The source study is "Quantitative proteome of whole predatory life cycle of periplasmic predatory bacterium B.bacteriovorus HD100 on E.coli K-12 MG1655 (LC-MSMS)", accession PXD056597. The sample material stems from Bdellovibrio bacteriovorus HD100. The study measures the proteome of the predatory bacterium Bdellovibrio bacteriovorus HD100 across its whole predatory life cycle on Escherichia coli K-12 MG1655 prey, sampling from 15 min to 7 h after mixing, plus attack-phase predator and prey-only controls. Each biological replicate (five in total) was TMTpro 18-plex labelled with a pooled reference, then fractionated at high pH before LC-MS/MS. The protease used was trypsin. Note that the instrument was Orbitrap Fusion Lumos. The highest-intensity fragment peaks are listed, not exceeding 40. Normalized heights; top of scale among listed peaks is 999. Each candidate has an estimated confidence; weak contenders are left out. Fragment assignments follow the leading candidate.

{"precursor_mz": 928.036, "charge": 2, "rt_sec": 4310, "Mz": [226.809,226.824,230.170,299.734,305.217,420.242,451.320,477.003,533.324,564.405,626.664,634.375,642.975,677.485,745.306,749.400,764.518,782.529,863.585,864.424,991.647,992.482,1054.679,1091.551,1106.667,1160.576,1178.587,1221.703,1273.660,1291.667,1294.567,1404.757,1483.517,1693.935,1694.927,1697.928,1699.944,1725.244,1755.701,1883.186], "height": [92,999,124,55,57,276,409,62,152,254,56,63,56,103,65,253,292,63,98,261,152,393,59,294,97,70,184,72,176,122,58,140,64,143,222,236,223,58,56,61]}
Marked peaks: cleaved tag at 305.217 | b1 at 420.242 | y1 at 451.320 | b2 at 533.324 | y2 at 564.405 | b3 at 634.375 | y3 at 677.485 | b4 at 749.400 | y4 at 764.518 | y5 at 863.585 | b5 at 864.424 | y6 at 991.647 | b6 at 992.482 | b7 at 1091.551 | y7 at 1106.667 | b8-H2O at 1160.576 | b8 at 1178.587 | y8 at 1221.703 | b9-H2O at 1273.660 | b9 at 1291.667 | b10 at 1404.757
Call: (+304.21)-DLTDDQVSLIK(+304.21)
Match confidence: 99%
Mods: a TMTpro tag on the N-terminus and a TMTpro tag on K11; Molecular formula: C69[13C]14H141N15[15N]4O27; Calculated mass: 1854.0595 Da; Matched intensity: 59%; Bond coverage: 10 of 10; Protein match: CcpA protein (ccpA, Q6MPF1); Position in protein: 321-331; Taxon: Bdellovibrio bacteriovorus; Observed mass: 1854.057 Da